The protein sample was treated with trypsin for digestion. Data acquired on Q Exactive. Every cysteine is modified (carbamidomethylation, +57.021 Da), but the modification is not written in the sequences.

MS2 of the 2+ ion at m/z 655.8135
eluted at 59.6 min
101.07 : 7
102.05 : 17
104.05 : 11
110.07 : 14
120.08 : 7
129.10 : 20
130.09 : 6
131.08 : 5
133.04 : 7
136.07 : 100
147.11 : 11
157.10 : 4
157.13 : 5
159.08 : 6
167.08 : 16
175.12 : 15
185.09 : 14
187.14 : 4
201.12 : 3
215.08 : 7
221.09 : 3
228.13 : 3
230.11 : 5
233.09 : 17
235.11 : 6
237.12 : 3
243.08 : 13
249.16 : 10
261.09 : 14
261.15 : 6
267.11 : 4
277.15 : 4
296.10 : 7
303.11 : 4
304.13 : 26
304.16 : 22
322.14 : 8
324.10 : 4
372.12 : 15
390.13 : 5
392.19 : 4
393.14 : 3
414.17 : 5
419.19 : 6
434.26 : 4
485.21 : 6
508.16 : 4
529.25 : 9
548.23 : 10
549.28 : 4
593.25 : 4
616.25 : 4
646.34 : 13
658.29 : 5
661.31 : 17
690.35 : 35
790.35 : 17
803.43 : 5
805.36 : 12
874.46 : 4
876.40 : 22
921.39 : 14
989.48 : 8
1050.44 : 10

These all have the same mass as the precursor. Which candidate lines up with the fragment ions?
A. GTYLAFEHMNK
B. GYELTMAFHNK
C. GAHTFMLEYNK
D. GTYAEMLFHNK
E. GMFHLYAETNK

A, peptide GTYLAFEHMNK. Tally of matched b and y ions: 10 for A, 3 for B, 2 for C, 5 for D and 2 for E.

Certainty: 99%
Matched peaks: Imm-E at 102.05; Imm-M at 104.05; Imm-H at 110.07; Imm-F at 120.08; y1-H2O at 129.10; y1-NH3 at 130.09; a2 at 131.08; Imm-Y at 136.07; y1 at 147.11; b2 at 159.08; y2 at 261.15; b3-H2O at 304.13; b3 at 322.14; y3 at 392.19; internal-FEH at 414.17; internal-AFEH at 485.21; y4 at 529.25; y5 at 658.29; y6 at 805.36; y7 at 876.40; y8 at 989.48
Apparently also in the isolation window: EMEMELEDER (2+, m/z 655.77): y1 at 175.12; b2 at 261.09; y2 at 304.16; b3 at 390.13; y3 at 419.19; y4 at 548.23; y5 at 661.31; y6 at 790.35; y7 at 921.39; y8 at 1050.44